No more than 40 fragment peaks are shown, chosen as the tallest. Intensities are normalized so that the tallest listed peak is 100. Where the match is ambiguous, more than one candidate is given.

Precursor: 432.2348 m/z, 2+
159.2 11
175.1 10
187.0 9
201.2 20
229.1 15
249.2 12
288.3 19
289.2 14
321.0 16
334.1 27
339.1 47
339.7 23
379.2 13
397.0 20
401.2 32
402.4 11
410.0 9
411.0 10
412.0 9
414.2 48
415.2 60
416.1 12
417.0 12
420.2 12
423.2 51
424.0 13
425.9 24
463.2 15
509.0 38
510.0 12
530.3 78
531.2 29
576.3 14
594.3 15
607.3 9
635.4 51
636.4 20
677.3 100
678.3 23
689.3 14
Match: DAFEIIR - 98%
Modified residues: none
Elemental formula: C39H62N10O12
Monoisotopic mass: 862.4549 Da
Bonds covered: 5 of 6
Source protein: Lipoxygenase (KP509_04G079300, A0A8T2UUN2)
Position in protein: 338-344
Residues the ladder does not order: D1-A2
Assignments: {"y5": 677.3, "y4": 530.3, "prec-H2O^2+": 423.2, "y5^2+": 339.1, "y3": 401.2, "y4 iso1": 531.2, "b3": 334.1, "y5 iso1": 678.3, "y2": 288.3, "b4": 463.2, "b6": 689.3, "b5": 576.3, "y3 iso1": 402.4, "y1": 175.1, "b2": 187.0}

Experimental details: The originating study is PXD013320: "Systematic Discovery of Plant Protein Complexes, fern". This sample is of Ceratopteris richardii origin. Recorded for this sample: run type: fraction series; material: frond extract; extract: native extract, size exclusion chromatography. Protein digestion was performed with trypsin. Run on Orbitrap Fusion. Fragment tolerance: 0.5 m/z.